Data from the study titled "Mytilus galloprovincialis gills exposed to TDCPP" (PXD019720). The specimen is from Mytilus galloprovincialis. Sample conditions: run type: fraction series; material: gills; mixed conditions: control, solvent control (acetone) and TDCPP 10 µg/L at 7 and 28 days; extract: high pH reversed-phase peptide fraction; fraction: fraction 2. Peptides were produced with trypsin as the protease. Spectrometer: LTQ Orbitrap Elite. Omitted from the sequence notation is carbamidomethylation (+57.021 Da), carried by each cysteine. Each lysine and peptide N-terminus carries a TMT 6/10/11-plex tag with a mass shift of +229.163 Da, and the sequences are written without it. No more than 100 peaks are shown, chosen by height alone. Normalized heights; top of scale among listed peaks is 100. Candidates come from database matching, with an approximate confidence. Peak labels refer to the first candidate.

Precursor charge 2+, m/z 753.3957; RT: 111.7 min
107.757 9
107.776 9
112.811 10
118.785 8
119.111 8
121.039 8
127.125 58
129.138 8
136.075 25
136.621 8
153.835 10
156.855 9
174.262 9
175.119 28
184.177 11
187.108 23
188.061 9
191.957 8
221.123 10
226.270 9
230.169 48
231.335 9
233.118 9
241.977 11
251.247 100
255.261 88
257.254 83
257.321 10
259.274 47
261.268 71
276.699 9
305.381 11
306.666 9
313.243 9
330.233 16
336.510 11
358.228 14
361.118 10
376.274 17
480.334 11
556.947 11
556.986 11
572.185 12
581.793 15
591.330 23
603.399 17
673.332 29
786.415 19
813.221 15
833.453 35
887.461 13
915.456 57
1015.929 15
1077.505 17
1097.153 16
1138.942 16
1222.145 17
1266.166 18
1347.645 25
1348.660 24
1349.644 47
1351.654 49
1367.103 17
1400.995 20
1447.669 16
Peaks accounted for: [(175.119, "y1 +R"), (591.330, "y5"), (833.453, "y7 +IE"), (358.228, "b1 +Q"), (673.332, "b4 +AED"), (786.415, "b5 +I"), (915.456, "b6 +E"), (330.233, "a1"), (887.461, "a6"), (230.169, "whole tag"), (127.125, "reporter"), (129.138, "reporter")]
Possible peptides:
  QAEDIELMTAR, secure, 99%
Modified residues: only the fixed ones; Molecular formula: C60[13C]4H109N16[15N]O22S; Calculated mass: 1504.7758 Da; Explained intensity: 25%; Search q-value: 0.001; Protein: Dynein regulatry complex protein 1 (MGAL_10B004609, A0A8B6DGU4); Residues: 183-193; Order not shown by the fragments: A2-D4, L7-A10